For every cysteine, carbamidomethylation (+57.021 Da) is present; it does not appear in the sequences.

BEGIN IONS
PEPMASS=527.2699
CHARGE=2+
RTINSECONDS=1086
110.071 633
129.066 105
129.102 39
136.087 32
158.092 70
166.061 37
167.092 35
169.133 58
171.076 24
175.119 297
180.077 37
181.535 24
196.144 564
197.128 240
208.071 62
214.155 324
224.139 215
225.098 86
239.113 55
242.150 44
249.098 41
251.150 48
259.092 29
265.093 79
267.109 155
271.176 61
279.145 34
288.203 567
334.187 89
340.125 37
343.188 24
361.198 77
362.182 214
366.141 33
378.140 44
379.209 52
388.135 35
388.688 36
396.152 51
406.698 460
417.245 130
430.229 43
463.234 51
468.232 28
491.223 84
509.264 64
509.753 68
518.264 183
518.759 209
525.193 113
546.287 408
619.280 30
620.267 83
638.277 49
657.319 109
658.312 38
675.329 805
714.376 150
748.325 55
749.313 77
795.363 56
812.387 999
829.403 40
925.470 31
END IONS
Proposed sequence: QIHEEEIR - very strong
Elemental formula: C44H72N14O16
Error: +0.2 ppm
Explained intensity: 76%
Backbone bonds with an ion: 7 of 7
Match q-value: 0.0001
Protein: Keratin, type II cytoskeletal 8 (Krt8, P11679)
Position in protein: 232-239
Observed mass: 1052.525 Da
Order not shown by the fragments: none
Peak assignments:
  812.387 y6
  675.329 y5
  110.071 immonium H
  288.203 y2
  406.698 y6++
  546.287 y4
  214.155 a2
  175.119 y1
  224.139 b2-H2O
  362.182 b3-NH3
  518.759 prec-NH3++
  518.264 prec-H2O++
  267.109 int. HE
  417.245 y3
  525.193 int. HEEE
  657.319 y5-H2O
  491.223 b4-NH3
  620.267 b5-NH3
  749.313 b6-NH3
  361.198 b3-H2O
  158.092 y1-NH3
  271.176 y2-NH3
  795.363 y6-NH3
  748.325 b6-H2O
  239.113 int. HE-CO
  379.209 b3
  396.152 int. HEE
  251.150 int. IH
  242.150 b2
  378.140 int. HEE-H2O
  249.098 int. HE-H2O
  388.135 int. EEE
  925.470 y7
  619.280 b5-H2O
  259.092 int. EE

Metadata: The sample was obtained from Mus musculus. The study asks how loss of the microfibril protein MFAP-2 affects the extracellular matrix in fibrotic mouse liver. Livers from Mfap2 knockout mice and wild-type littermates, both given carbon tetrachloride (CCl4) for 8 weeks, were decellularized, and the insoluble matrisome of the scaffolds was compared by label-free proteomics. Conditions of this sample: material: liver extracellular matrix scaffold; genotype: wild type (Mfap2+/+ littermate); treatment: carbon tetrachloride (CCl4) injection; time: 8 weeks of CCl4; extract: decellularized insoluble matrix, in-solution digest. Peptides were produced with trypsin as the protease. How were the spectra acquired? On LTQ Orbitrap Elite, using HCD.